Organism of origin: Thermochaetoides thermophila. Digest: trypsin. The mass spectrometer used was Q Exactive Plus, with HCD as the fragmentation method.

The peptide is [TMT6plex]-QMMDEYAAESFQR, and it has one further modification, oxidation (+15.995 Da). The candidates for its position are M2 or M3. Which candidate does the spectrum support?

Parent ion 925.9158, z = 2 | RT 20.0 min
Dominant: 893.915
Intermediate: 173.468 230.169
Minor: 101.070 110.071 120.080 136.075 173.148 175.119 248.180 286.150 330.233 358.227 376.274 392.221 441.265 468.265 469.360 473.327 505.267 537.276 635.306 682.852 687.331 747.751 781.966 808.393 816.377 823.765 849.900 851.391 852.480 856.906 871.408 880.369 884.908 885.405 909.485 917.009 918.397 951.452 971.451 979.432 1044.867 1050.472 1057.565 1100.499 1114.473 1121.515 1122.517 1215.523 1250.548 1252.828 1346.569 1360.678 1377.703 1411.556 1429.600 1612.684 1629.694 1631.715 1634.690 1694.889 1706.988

Agreement with b2 at 505.267 and y11 at 1346.569 is found for M2 but not for M3. Modification site M2, peptide [TMT6plex]-QM[Oxidation]MDEYAAESFQR.

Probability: 98%
Fragment ions: imm Q 101.07, imm F 120.08, imm Y 136.08, y1 175.12, intact tag 230.17, y2-NH3 286.15, a1 330.23, b1 358.23, b2-CH4SO 441.27, b2 505.27, y4 537.28, b4-CH4SO 687.33, y7 808.39, b5-CH4SO 816.38, b5 880.37, precursor-CH4SO²⁺ 893.92, y8 971.45, b6-CH4SO 979.43, b7-CH4SO 1050.47, y9 1100.50, b7 1114.47, b8-CH4SO 1121.52, b8-CH4SO M+1 1122.52, y10 1215.52, b9-CH4SO 1250.55, y11 1346.57, y12-CH4SO 1429.60